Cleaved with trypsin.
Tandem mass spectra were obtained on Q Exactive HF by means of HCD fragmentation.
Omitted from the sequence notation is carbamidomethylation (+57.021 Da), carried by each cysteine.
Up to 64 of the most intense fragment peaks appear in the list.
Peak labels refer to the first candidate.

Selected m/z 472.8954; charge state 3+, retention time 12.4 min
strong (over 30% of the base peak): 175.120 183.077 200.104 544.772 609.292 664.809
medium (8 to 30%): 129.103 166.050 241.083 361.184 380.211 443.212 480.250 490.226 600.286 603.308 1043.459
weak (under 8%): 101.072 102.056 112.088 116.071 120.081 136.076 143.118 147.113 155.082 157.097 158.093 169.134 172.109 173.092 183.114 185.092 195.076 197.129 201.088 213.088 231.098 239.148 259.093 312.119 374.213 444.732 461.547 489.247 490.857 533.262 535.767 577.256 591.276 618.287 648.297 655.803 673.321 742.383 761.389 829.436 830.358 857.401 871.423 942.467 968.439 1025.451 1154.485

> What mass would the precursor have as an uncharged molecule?
From (m/z − 1.00728) × 3 we get 1415.664 Da.

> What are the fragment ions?
immonium Q (101.07), immonium E (102.06), immonium R-NH3 (112.09), y1-NH3 (158.09), a2 (172.11), EA-CO internal (173.09), y1 (175.12), b2-NH3 (183.08), b2 (200.10), EA internal (201.09), EE-CO internal (231.10), EE-H2O internal (241.08), EE internal (259.09), b3-NH3 (312.12), y3 (361.18), y6²⁺ (380.21), y7²⁺ (444.73), y8²⁺ (480.25), y4 (490.23), y9-H2O²⁺ (535.77), y9²⁺ (544.77), y10-H2O²⁺ (600.29), y5 (603.31), y10²⁺ (609.29), y11-NH3²⁺ (664.81), y11²⁺ (673.32), y6-NH3 (742.38), y7-NH3 (871.42), y8-NH3 (942.47)

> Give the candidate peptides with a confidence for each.
AQEEAERLEADR
How sure: 99%
Also possible: nothing close

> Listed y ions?
y1, y3, y4, y5, y6, y7, y8, y9, y10 and y11.